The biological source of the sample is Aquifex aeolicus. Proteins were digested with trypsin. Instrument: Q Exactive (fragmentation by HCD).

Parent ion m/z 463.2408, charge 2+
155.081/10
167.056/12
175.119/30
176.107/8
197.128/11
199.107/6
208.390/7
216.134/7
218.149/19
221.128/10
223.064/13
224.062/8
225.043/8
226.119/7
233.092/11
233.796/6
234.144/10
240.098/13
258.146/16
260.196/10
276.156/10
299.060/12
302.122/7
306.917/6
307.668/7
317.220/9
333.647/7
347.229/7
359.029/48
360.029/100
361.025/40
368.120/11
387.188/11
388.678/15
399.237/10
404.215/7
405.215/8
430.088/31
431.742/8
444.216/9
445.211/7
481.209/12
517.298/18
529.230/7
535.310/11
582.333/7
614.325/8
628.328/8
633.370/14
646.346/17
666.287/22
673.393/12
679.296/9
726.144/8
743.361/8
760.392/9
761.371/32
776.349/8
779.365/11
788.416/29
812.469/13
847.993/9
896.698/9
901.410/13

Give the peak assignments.
b(7)-H2O: 761.371
y(7): 788.416
b(6): 666.287
y(6): 673.393
b(4): 481.209
b(7): 779.365
b(3): 368.120
y(2): 260.196
y(3): 317.220
b(6)²⁺: 333.647

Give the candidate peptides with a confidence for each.
HDDIQGLK
Probability correct: 99%

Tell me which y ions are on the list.
y2, y3, y6 and y7.

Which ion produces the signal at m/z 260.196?
That's y(2) at m/z 260.196, in other words the last 2 residues (LK), charge 1+.

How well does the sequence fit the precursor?
The calculated m/z is 463.2405, so the error is +0.6 ppm.